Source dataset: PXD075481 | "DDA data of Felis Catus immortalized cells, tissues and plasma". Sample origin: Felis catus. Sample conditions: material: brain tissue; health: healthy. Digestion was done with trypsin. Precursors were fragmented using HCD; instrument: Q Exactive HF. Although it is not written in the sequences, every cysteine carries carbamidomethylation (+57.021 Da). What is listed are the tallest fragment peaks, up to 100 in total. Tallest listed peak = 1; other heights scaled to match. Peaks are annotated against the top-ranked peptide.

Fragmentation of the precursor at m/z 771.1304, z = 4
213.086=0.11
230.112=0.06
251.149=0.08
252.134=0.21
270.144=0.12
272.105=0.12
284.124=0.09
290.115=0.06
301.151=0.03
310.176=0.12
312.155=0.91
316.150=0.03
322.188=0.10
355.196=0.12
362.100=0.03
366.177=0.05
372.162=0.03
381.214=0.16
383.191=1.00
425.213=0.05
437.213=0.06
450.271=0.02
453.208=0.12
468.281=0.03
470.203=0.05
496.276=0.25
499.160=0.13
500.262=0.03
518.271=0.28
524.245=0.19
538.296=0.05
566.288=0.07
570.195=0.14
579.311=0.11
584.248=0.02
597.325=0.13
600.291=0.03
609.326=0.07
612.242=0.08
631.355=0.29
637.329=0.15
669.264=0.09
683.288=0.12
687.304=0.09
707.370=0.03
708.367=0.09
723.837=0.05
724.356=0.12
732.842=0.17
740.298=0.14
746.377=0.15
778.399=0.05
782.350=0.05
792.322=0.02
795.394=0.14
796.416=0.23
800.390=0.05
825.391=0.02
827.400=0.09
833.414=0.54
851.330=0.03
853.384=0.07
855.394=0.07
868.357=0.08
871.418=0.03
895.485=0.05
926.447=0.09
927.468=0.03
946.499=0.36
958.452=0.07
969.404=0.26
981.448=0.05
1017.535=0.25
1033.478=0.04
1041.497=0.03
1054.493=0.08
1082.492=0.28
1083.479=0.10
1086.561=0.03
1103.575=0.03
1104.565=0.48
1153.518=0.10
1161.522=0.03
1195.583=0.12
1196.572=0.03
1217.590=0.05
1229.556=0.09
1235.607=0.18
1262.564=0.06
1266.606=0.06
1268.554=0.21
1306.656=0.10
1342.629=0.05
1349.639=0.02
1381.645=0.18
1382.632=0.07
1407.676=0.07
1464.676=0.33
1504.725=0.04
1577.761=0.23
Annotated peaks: 230.112: int TQ | 251.149: int LH | 252.134: int PTA-18 | 270.144: int PTA | 272.105: int AMS-18 | 290.115: int AMS | 301.151: int TQA | 310.176: y_2 | 312.155: b_3 | 316.150: int LSD | 322.188: int LHA | 355.196: a_4 | 362.100: int MDD | 366.177: int DLH | 381.214: y_3 | 383.191: b_4 | 437.213: int DLHA | 453.208: int SDLH | 468.281: a_5 | 496.276: b_5 | 499.160: int HMDD | 500.262: y_9-18(2+) | 518.271: y_4 | 579.311: b_6-18 | 597.325: b_6 | 631.355: y_5 | 707.370: b_7-18 | 723.837: b_14-18(2+) | 732.842: b_14(2+) | 746.377: y_6 | 796.416: b_8 | 833.414: y_7 | 895.485: b_9 | 946.499: y_8 | 981.448: y_18-17(2+) | 1017.535: y_9 | 1086.561: b_11-17 | 1103.575: b_11 | 1104.565: y_10 | 1217.590: b_12-17 | 1235.607: y_11 | 1306.656: y_12 | 1342.629: b_26-17(2+) | 1349.639: b_13 | 1464.676: b_14 | 1577.761: b_15
Rank 1: (+26)-VADALTQAVAHMDDLPTAMSALSDLHAYK, highly likely, 90%
Modified residues: an acetaldehyde adduct on the N-terminus
Calculated mass: 3080.4947 Da
Intensity explained: 64%
Bond coverage: 21 of 28
Order not fixed by the main ion series: V1-D3, Q7-A8, A10-H11, M12-D13, P16-T17, Y28-K29